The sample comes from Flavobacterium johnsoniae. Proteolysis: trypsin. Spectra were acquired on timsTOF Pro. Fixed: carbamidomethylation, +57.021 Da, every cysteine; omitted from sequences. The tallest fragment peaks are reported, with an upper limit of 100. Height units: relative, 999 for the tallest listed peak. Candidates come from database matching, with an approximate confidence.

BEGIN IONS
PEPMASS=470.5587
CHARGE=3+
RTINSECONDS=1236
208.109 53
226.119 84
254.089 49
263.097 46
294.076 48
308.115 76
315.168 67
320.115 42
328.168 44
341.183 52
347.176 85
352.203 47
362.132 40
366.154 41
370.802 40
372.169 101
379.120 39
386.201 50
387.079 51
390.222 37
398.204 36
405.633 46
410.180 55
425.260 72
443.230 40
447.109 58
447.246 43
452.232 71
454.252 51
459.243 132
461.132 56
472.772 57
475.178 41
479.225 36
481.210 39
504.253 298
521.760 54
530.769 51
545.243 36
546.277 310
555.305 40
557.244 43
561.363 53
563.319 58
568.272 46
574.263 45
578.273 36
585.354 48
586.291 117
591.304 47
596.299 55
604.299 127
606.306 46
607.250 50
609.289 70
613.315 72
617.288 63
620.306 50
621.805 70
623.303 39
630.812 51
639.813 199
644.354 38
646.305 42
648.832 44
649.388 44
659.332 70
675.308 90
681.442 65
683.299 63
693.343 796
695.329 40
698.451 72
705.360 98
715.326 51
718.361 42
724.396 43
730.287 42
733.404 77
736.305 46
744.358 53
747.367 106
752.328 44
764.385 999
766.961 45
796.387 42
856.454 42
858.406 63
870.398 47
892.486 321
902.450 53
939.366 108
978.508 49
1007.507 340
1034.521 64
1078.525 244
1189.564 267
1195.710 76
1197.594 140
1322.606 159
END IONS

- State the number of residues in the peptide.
  The peptide has 12 residues.

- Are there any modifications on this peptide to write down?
  Yes, it carries deamidation on N5.

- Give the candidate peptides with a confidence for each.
  1) MAEAN(+0.98)KAFSHFR (prob. 0.99)

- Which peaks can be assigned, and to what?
  459.243 y3 +HFR, 546.277 y4 +S, 693.343 y5 +F, 347.176 y5^2, 764.385 y6 +A, 892.486 y7 +K, 1007.507 y8 +N(+0.98), 504.253 y8^2, 1078.525 y9 +A, 604.299 y10^2 +E, 639.813 y11^2 +A, 747.367 y6-NH3, 530.769 y9-H2O^2, 1189.564 y10-H2O, 630.812 y11-H2O^2, 315.168 AN(+0.98)K internal, 386.201 AN(+0.98)KA internal

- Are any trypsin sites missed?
  Missed cleavage count: 1; located after K6.

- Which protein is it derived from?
  Small ribosomal subunit protein uS7 (rpsG, A5FMY4), residues 146 to 157.

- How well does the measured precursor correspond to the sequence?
  Calculated m/z 470.5592 implies an error of -1.1 ppm.